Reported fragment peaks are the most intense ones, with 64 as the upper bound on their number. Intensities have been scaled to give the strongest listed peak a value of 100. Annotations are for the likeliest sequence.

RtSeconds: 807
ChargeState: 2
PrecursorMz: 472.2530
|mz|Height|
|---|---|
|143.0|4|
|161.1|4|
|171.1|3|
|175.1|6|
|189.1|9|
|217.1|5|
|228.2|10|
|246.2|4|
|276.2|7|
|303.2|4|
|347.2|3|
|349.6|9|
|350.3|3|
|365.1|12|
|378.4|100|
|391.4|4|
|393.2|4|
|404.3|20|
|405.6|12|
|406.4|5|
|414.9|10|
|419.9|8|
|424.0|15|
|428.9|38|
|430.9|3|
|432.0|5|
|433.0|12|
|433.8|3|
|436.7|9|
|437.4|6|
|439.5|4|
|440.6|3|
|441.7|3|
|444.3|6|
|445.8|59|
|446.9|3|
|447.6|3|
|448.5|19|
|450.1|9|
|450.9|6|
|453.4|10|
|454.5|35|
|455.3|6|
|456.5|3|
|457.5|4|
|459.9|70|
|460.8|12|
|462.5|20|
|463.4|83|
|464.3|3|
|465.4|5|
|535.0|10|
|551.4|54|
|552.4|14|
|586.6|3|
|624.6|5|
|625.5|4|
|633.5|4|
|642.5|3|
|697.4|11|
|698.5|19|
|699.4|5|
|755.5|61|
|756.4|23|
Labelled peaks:
mz,ion
378.4,y6++
463.4,precursor-H2O++
755.5,y6
551.4,y4
428.9,y7++
756.4,y6 iso1
404.3,y3
698.5,y5
552.4,y4 iso1
228.2,b3-H2O
189.1,b2
419.9,y7-H2O++
175.1,y1
699.4,y5 iso1
393.2,b4
161.1,a2
246.2,b3
303.2,y2
171.1,b2-H2O
Candidate sequences:
#1 STGFFTKR (0.99)
Modified residues: none; Chemical formula: C43H66N12O12; Theoretical neutral mass: 942.4923 Da; Intensity explained: 51%; Bonds covered: 7 of 7; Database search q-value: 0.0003; From protein: Glyceraldehyde-3-phosphate dehydrogenase 1 (gapA, P09124); Residues: 96-103; Order taken from the database: none

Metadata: The sample analysed here came from Bacillus subtilis subsp. subtilis str. 168. Proteolysis: trypsin. Fragment ions were generated by CID. Expect fragment mass errors of up to 0.5 m/z.